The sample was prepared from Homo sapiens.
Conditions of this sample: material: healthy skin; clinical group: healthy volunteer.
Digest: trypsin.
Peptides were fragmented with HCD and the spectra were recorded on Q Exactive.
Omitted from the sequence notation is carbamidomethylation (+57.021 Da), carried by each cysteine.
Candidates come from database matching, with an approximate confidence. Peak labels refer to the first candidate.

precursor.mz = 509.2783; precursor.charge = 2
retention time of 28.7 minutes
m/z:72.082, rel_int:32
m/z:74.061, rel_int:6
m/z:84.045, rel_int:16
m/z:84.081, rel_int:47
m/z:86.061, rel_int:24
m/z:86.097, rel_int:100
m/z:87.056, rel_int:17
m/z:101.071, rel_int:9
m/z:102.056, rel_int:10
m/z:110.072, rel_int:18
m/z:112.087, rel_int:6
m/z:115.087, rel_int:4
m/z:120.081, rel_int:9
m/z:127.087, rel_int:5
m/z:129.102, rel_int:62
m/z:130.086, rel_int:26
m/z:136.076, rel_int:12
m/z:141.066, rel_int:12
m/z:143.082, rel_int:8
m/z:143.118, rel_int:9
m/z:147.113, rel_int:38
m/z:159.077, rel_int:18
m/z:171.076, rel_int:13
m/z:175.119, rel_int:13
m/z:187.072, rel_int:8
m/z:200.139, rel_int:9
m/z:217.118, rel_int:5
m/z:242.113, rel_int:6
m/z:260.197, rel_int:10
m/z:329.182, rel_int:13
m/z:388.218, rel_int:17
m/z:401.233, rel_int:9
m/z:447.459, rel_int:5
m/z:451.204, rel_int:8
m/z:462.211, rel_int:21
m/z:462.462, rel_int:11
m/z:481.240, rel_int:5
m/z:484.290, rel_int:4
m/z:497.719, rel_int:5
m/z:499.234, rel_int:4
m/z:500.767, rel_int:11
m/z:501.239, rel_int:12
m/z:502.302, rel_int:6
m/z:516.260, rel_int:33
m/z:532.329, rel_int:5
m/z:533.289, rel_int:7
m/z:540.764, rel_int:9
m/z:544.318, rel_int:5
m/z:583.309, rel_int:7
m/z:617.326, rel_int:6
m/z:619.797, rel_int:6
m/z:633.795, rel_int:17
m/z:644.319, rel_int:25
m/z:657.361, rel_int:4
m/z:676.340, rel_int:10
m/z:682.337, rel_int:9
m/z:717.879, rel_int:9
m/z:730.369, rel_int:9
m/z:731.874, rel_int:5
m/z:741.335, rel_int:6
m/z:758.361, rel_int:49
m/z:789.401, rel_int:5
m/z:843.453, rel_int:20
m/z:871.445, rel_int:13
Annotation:
y1: 147.113
y2: 260.197
y4: 502.302
y5: 617.326
b3: 401.233
b4: 516.260
b5: 644.319
b6: 758.361
b7: 871.445
y1-H2O: 129.102
y1-NH3: 130.086
y4-H2O: 484.290
b4-NH3: 499.234
b6-NH3: 741.335
a6: 730.369
a7: 843.453
p-NH3^2+: 500.767
imm(Q-NH3): 84.045
imm(K-NH3): 84.081
imm(L/I): 86.097
imm(N): 87.056
imm(Q): 101.071
imm(R-NH3): 112.087
Sequence: RLMDQNLK (prob. 98%)
Theoretical neutral mass: 1016.5437 Da | Matched intensity: 56% | Backbone bonds with an ion: 5 of 7 | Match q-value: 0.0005 | Order not fixed by the main ion series: R1-M3